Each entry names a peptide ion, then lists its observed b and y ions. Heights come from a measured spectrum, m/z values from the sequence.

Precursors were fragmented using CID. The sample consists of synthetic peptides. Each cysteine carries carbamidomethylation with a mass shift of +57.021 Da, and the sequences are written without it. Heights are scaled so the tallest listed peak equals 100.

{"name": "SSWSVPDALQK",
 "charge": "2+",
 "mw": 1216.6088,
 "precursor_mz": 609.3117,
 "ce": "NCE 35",
 "ions": [[175.071, 1, "b(2)"], [275.171, 1, "y(2)"], [287.663, 1, "y(5)^2+"], [336.190, 1, "y(6)^2+"], [361.151, 2, "b(3)"], [385.724, 1, "y(7)^2+"], [388.255, 1, "y(3)"], [429.240, 11, "y(8)^2+"], [448.183, 16, "b(4)"], [459.293, 1, "y(4)"], [522.280, 16, "y(9)^2+"], [547.251, 3, "b(5)"], [574.320, 60, "y(5)"], [644.304, 56, "b(6)"], [671.372, 1, "y(6)"], [759.331, 1, "b(7)"], [770.441, 100, "y(7)"], [830.368, 2, "b(8)"], [857.473, 5, "y(8)"], [943.452, 2, "b(9)"], [1043.552, 1, "y(9)"], [1071.510, 7, "b(10)"]]}

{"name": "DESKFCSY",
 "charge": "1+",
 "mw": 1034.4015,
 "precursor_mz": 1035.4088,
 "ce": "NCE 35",
 "ions": [[332.109, 5, "b(3)"], [429.144, 4, "y(3)"], [460.204, 20, "b(4)"], [576.212, 10, "y(4)"], [607.272, 74, "b(5)"], [704.307, 34, "y(5)"], [767.303, 60, "b(6)"], [791.339, 100, "y(6)"], [854.335, 52, "b(7)"], [920.382, 45, "y(7)"]]}

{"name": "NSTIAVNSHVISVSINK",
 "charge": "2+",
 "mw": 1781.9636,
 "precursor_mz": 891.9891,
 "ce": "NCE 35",
 "ions": [[261.156, 3, "y(2)"], [303.130, 2, "b(3)"], [374.240, 7, "y(3)"], [430.266, 3, "y(8)^2+"], [461.272, 95, "y(4)"], [462.730, 4, "b(9)^2+"], [487.251, 6, "b(5)"], [498.795, 3, "y(9)^2+"], [512.265, 2, "b(10)^2+"], [542.311, 4, "y(10)^2+"], [560.340, 16, "y(5)"], [586.320, 5, "b(6)"], [599.333, 8, "y(11)^2+"], [612.323, 3, "b(12)^2+"], [647.372, 43, "y(6)"], [661.857, 2, "b(13)^2+"], [684.386, 4, "y(13)^2+"], [700.362, 2, "b(7)"], [705.373, 4, "b(14)^2+"], [740.928, 19, "y(14)^2+"], [760.456, 52, "y(7)"], [761.915, 9, "b(15)^2+"], [787.394, 4, "b(8)"], [791.452, 17, "y(15)^2+"], [818.936, 7, "b(16)^2+"], [834.968, 19, "y(16)^2+"], [859.525, 40, "y(8)"], [924.453, 14, "b(9)"], [996.584, 24, "y(9)"], [1023.522, 47, "b(10)"], [1083.616, 29, "y(10)"], [1136.606, 39, "b(11)"], [1197.659, 80, "y(11)"], [1296.727, 50, "y(12)"], [1322.706, 100, "b(13)"], [1367.764, 60, "y(13)"], [1480.848, 10, "y(14)"]]}

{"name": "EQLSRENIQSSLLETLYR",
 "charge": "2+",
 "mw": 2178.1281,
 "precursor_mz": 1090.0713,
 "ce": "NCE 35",
 "ions": [[338.182, 1, "y(2)"], [371.193, 1, "b(3)"], [451.266, 1, "y(3)"], [458.225, 1, "b(4)"], [541.298, 1, "y(9)^2+"], [552.314, 14, "y(4)"], [593.297, 1, "b(10)^2+"], [605.327, 1, "y(10)^2+"], [614.326, 4, "b(5)"], [681.357, 2, "y(5)"], [743.368, 4, "b(6)"], [749.897, 2, "b(13)^2+"], [783.412, 2, "y(13)^2+"], [794.441, 5, "y(6)"], [814.418, 2, "b(14)^2+"], [857.411, 3, "b(7)"], [861.463, 2, "y(14)^2+"], [904.979, 3, "y(15)^2+"], [907.525, 4, "y(7)"], [921.484, 1, "b(16)^2+"], [961.521, 8, "y(16)^2+"], [970.495, 3, "b(8)"], [994.557, 5, "y(8)"], [1003.015, 6, "b(17)^2+"], [1025.550, 39, "y(17)^2+"], [1081.589, 100, "y(9)"], [1098.554, 3, "b(9)"], [1185.586, 2, "b(10)"], [1209.647, 9, "y(10)"], [1272.618, 2, "b(11)"], [1322.731, 5, "y(11)"], [1385.702, 3, "b(12)"], [1436.774, 9, "y(12)"], [1498.786, 5, "b(13)"], [1565.817, 6, "y(13)"], [1627.829, 9, "b(14)"], [1721.918, 1, "y(14)"], [1728.876, 1, "b(15)"], [1808.950, 1, "y(15)"], [1841.960, 1, "b(16)"]]}

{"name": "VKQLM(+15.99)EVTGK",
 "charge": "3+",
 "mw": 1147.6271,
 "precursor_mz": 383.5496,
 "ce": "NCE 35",
 "ions": [[147.113, 1, "y(1)"], [153.095, 1, "y(3)^2+"], [202.629, 1, "y(4)^2+"], [204.134, 4, "y(2)"], [228.171, 4, "b(2)"], [235.160, 1, "b(4)^2+"], [267.150, 2, "y(5)^2+"], [305.182, 25, "y(3)"], [308.678, 14, "b(5)^2+"], [340.668, 12, "y(6)^2+"], [356.229, 6, "b(3)"], [373.199, 8, "b(6)^2+"], [397.210, 3, "y(7)^2+"], [404.250, 10, "y(4)"], [422.733, 3, "b(7)^2+"], [461.239, 9, "y(8)^2+"], [469.313, 4, "b(4)"], [473.257, 3, "b(8)^2+"], [501.768, 1, "b(9)^2+"], [525.287, 100, "y(9)^2+"], [533.293, 24, "y(5)"], [616.349, 2, "b(5)"], [680.328, 2, "y(6)"], [745.391, 5, "b(6)"], [793.412, 1, "y(7)"], [844.460, 1, "b(7)"], [921.471, 1, "y(8)"]]}

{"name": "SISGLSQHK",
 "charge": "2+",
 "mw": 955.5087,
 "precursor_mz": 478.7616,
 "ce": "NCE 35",
 "ions": [[147.113, 5, "y(1)"], [201.123, 17, "b(2)"], [250.135, 2, "y(4)^2+"], [284.172, 8, "y(2)"], [288.155, 7, "b(3)"], [306.677, 2, "y(5)^2+"], [335.188, 4, "y(6)^2+"], [345.177, 4, "b(4)"], [378.704, 94, "y(7)^2+"], [412.230, 6, "y(3)"], [435.246, 8, "y(8)^2+"], [458.261, 6, "b(5)"], [499.262, 27, "y(4)"], [545.293, 4, "b(6)"], [612.346, 7, "y(5)"], [669.368, 22, "y(6)"], [673.352, 5, "b(7)"], [756.400, 100, "y(7)"], [810.410, 17, "b(8)"]]}

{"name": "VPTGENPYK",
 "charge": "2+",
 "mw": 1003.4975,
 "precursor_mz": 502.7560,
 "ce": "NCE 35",
 "ions": [[147.113, 1, "y(1)"], [197.128, 4, "b(2)"], [261.140, 1, "y(4)^2+"], [298.176, 1, "b(3)"], [310.176, 1, "y(2)"], [325.661, 1, "y(5)^2+"], [354.172, 1, "y(6)^2+"], [355.198, 1, "b(4)"], [404.695, 5, "y(7)^2+"], [407.229, 2, "y(3)"], [453.222, 100, "y(8)^2+"], [484.240, 3, "b(5)"], [521.272, 3, "y(4)"], [598.283, 2, "b(6)"], [650.314, 2, "y(5)"], [695.336, 1, "b(7)"], [707.336, 8, "y(6)"], [808.384, 19, "y(7)"], [858.399, 2, "b(8)"], [905.436, 5, "y(8)"]]}

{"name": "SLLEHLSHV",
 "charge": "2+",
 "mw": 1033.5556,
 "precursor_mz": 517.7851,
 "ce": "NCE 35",
 "ions": [[201.123, 31, "b(2)"], [228.134, 2, "y(4)^2+"], [255.145, 13, "y(2)"], [290.658, 1, "b(5)^2+"], [314.207, 16, "b(3)"], [342.177, 15, "y(3)"], [347.200, 3, "b(6)^2+"], [361.185, 12, "y(6)^2+"], [443.250, 10, "b(4)"], [455.261, 18, "y(4)"], [459.246, 100, "b(8)^2+"], [474.269, 17, "y(8)^2+"], [580.309, 11, "b(5)"], [592.320, 34, "y(5)"], [693.393, 15, "b(6)"], [721.363, 32, "y(6)"], [780.425, 12, "b(7)"], [834.447, 36, "y(7)"], [917.484, 9, "b(8)"], [947.531, 1, "y(8)"]]}